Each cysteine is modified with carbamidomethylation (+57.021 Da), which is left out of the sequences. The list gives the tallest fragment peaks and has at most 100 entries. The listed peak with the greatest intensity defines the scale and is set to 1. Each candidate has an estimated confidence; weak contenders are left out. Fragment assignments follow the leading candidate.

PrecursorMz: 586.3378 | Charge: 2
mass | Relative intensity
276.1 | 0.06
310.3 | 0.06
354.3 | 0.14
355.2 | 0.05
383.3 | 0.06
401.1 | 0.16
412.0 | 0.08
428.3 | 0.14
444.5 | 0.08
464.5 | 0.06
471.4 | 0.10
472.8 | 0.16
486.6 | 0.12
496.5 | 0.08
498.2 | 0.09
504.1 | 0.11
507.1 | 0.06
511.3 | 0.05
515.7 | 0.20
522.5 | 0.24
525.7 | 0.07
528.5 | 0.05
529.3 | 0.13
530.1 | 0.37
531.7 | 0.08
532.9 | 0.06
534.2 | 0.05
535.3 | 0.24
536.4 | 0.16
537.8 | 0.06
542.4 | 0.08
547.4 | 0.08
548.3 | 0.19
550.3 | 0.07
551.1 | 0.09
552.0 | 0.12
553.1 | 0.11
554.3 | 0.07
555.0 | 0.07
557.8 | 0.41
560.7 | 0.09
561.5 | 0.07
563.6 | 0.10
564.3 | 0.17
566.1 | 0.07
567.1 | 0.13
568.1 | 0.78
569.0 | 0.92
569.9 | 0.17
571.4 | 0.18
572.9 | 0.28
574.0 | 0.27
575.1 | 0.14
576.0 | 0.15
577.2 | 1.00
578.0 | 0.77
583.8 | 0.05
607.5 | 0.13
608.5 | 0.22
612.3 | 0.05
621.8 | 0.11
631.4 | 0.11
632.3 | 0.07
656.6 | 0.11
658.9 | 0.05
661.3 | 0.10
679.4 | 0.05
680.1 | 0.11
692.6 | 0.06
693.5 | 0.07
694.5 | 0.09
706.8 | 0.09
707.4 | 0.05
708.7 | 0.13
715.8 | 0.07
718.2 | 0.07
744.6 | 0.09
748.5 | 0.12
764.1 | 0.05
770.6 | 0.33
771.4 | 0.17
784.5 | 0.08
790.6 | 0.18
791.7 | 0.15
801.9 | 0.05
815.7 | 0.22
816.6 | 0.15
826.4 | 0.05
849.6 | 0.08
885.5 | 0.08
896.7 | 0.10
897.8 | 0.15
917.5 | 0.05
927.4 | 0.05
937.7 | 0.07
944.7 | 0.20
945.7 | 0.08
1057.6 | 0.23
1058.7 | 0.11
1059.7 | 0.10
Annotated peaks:
m/z 428.3: b4
m/z 472.8: y8^2
m/z 530.1: y9^2
m/z 577.2: p-H2O^2
m/z 631.4: y5
m/z 744.6: y6
m/z 784.5: b7
m/z 927.4: y8-NH3
m/z 944.7: y8
m/z 945.7: y8 isotope
Sequences that fit: {"INEAIQDIKK": "95%"}
Elemental formula: C51H90N14O17
Calculated monoisotopic mass: 1170.6608 Da
Intensity explained: 16%
Backbone bonds with an ion: 5 of 9
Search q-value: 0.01

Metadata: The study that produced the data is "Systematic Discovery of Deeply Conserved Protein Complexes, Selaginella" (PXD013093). The sample was obtained from Selaginella moellendorffii. Conditions of this sample: run type: fraction series; material: green tissue; extract: native protein extract, size exclusion chromatography; fraction: SEC fraction 33. Digestion of the proteins employed trypsin. The instrument was Orbitrap Fusion Lumos. Fragment m/z values are accurate only to about 0.5.